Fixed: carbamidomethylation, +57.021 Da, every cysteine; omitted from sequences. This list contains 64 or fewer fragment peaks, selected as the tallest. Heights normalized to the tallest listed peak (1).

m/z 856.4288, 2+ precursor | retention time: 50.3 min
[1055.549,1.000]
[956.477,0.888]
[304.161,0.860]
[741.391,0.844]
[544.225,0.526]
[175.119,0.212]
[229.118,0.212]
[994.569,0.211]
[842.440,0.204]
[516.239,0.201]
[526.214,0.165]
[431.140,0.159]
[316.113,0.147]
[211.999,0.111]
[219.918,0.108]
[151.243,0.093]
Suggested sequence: LDAEDIVNTPKPDER (99%)
Modified residues: none
Molecular formula: C72H118N20O28
Monoisotopic mass: 1710.8424 Da
Bonds covered: 9 of 14
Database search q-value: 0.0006
Species: Mus musculus
Precursor neutral mass: 1710.843 Da
Cleavage: one end was not made by the enzyme
Fragment annotation: y1 (175.119); b2 (229.118); y2 (304.161); int DAE (316.113); int DAED (431.140); y4 (516.239); b5-H2O (526.214); b5 (544.225); y6 (741.391); y7 (842.440); y8 (956.477); y9 (1055.549)

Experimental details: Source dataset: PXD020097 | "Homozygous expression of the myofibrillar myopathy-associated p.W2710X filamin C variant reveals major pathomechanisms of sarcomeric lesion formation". Source organism: Mus musculus. Sample conditions: material: soleus muscle fiber sarcoplasm, laser-microdissected; extract: tryptic digest. Peptides were produced with trypsin as the protease. Source instrument: Q Exactive.